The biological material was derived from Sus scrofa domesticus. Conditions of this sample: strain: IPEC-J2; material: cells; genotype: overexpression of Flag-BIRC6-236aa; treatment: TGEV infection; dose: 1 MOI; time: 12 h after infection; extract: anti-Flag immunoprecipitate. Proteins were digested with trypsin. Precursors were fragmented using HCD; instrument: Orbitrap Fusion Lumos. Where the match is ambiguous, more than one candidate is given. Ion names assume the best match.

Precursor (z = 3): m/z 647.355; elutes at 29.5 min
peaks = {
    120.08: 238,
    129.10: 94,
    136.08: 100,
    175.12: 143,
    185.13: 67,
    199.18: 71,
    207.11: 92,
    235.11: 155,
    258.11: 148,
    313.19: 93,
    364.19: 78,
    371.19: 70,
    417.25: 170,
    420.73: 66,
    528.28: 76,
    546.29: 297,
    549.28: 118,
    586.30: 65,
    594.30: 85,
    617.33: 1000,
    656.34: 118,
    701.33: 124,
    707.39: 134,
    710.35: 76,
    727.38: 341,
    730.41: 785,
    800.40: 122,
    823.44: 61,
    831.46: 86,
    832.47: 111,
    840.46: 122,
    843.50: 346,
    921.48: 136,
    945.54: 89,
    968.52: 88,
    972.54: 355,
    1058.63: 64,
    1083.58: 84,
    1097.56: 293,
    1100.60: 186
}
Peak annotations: 175.12 (y1) | 417.25 (y3) | 546.29 (y4) | 617.33 (y5) | 730.41 (y6) | 843.50 (y7) | 972.54 (y8) | 1100.60 (y9) | 185.13 (b2) | 313.19 (b3) | 528.28 (b5) | 656.34 (b6) | 727.38 (b7) | 840.46 (b8) | 968.52 (b9) | 1097.56 (b10) | 1083.58 (y9-17) | 710.35 (b7-17) | 823.44 (b8-17) | 258.11 (int. QE) | 371.19 (int. LQE)
Candidate: LAQQSQALQELIAELER
Estimated confidence: 99%
PTMs: none | Theoretical neutral mass: 1939.0375 Da | Explained intensity: 71% | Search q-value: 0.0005 | Observed mass: 1939.043 Da